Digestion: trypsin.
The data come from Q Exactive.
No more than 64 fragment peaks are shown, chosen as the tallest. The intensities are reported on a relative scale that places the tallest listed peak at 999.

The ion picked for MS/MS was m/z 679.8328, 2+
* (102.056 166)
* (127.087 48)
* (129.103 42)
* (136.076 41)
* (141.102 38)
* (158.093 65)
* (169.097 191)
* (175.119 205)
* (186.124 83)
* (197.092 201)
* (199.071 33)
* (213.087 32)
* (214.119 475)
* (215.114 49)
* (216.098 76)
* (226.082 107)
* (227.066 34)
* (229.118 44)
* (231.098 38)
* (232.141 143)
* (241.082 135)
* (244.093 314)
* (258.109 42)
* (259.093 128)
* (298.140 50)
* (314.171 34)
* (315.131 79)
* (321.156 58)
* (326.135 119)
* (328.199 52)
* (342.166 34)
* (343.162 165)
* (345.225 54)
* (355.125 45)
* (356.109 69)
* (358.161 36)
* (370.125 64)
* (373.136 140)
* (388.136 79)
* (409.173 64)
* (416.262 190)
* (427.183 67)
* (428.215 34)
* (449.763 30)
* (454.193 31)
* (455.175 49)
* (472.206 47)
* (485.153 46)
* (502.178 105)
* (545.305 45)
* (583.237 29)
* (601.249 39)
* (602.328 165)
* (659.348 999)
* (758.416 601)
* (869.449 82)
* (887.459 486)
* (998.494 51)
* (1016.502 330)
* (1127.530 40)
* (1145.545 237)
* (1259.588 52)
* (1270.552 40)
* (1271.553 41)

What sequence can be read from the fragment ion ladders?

Neutral mass 1357.651 Da (precursor m/z 679.8328, 2+).

y ions: C-terminus first, starting mass water plus a proton (19.018):
y1 175.119: +156.101 = R
y2 232.141: +57.022 = G
y3 345.225: +113.084 = L/I
y4 416.262: +71.037 = A
y5 545.305: +129.043 = E
y6 602.328: +57.023 = G
y7 659.348: +57.020 = G
y8 758.416: +99.068 = V
y9 887.459: +129.043 = E
y10 1016.502: +129.043 = E
y11 1145.545: +129.043 = E
y12 1259.588: +114.043 = N
Remainder from the last y ion to MH+: 99.07 = V

b ions in order from the N-terminus, measured from a proton (1.007):
b2 214.119: +213.112 = a gap, perhaps G + R, or N + V
b3 343.162: +129.043 = E
b4 472.206: +129.044 = E
b5 601.249: +129.043 = E
b ion 1127.530: +526.281 = a stretch that the mass alone does not identify
Step from the final b ion to the whole peptide (MH+ - H2O): 213.12 = a gap, perhaps G + R, or N + V

Peptide: VNEEEVGGEALGR | calculated mass: 1357.647 Da. These steps cannot tell L from I.

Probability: 0.99
Marked peaks:
ion	m/z
y7	659.348
y8	758.416
y9	887.459
b2	214.119
y10	1016.502
int. NE	244.093
y11	1145.545
y1	175.119
b2-NH3	197.092
y4	416.262
Imm-E	102.056
b3	343.162
y6	602.328
y2	232.141
int. NEE	373.136
int. EE-H2O	241.082
int. EE	259.093
b3-NH3	326.135
int. NE-H2O	226.082
int. NEEE	502.178
a2	186.124
y9-H2O	869.449
int. GGEA	315.131
int. EEE	388.136
int. NE-CO	216.098
y1-NH3	158.093
int. EEE-H2O	370.125
y3	345.225
y3-NH3	328.199
y12	1259.588
y10-H2O	998.494
y2-NH3	215.114
b4-NH3	455.175
b4	472.206
y5	545.305
int. NEE-H2O	355.125
int. EV	229.118
int. GEA	258.109
b11	1127.530
b5	601.249
int. EE-CO	231.098
int. EEV	358.161
int. EAL	314.171
b4-H2O	454.193
b5-H2O	583.237